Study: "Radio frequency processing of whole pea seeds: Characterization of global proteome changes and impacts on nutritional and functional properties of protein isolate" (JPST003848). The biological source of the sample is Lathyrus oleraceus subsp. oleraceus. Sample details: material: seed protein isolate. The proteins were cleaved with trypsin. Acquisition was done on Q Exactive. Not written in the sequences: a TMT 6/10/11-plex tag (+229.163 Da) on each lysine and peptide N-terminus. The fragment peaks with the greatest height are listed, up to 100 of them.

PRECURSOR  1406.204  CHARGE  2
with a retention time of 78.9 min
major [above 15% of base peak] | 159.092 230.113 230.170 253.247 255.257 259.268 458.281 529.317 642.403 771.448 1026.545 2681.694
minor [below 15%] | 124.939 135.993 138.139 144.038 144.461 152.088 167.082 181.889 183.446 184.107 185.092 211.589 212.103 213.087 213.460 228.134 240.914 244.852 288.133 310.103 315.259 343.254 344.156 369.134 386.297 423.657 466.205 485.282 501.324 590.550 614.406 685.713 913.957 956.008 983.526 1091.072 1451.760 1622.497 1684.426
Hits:
1. LDALEPDNRIESEGGLIETWNPN, 90%
PTMs: only the fixed ones; Molecular formula: C119[13C]4H192N31[15N]O43; Calculated mass: 2810.3926 Da; Matched intensity: 60%; Bond coverage: 10 of 22; Precursor neutral mass: 2810.393 Da; Cleavage: one end was not made by the enzyme; Residues whose order the peaks leave open: P6-D7, N8-I17, T19-W20, P22-N23
Peak labels:
- 159.092: imm(W)
- 212.103: y2-H2O
- 213.087: y2-NH3
- 228.134: internal GGL
- 230.113: y2
- 230.170: intact tag
- 288.133: internal TW
- 315.259: a1
- 343.254: b1
- 344.156: y3
- 458.281: b2
- 501.324: a3
- 529.317: b3
- 614.406: a4
- 642.403: b4
- 771.448: b5
- 983.526: b7
- 1026.545: b17++
- 1091.072: b18++